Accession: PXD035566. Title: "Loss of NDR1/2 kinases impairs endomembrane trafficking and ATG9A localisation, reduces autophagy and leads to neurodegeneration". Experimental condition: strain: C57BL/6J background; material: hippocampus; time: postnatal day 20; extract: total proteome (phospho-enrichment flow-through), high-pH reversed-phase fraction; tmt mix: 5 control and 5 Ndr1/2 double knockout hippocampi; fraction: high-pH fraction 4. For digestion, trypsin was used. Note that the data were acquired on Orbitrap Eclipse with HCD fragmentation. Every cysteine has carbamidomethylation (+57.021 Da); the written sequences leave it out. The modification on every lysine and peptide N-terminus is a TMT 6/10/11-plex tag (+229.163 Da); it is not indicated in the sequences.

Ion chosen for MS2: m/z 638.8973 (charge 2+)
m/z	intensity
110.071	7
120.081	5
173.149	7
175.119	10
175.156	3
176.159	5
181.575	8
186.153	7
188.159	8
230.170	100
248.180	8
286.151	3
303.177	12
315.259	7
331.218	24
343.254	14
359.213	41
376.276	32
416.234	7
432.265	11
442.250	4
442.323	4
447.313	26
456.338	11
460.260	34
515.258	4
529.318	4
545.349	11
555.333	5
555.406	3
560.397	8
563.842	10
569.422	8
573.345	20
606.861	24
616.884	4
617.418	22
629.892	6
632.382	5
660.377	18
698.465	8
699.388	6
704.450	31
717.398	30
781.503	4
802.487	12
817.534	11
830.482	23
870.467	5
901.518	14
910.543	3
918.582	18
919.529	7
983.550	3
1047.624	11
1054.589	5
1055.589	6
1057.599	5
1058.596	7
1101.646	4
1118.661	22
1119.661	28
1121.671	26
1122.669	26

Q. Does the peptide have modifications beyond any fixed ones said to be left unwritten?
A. None to report.

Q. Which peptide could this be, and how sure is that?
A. ETLSGLAK, 0.99

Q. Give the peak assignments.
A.
376.276  y1 +K
447.313  y2 +A
560.397  y3 +L
617.418  y4 +G
704.450  y5 +S
817.534  y6 +L
918.582  y7 +T
359.213  b1 +E
460.260  b2 +T
573.345  b3 +L
660.377  b4 +S
717.398  b5 +G
830.482  b6 +L
901.518  b7 +A
442.250  b2-18
555.333  b3-18
699.388  b5-18
331.218  a1
432.265  a2
545.349  a3
632.382  a4
802.487  a6
629.892  precursor-18^2
230.170  tag ion

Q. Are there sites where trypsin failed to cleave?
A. Zero.

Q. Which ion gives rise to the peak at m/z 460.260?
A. Peak at m/z 460.260, assigned b2: the first 2 residues (ET), charge 1+.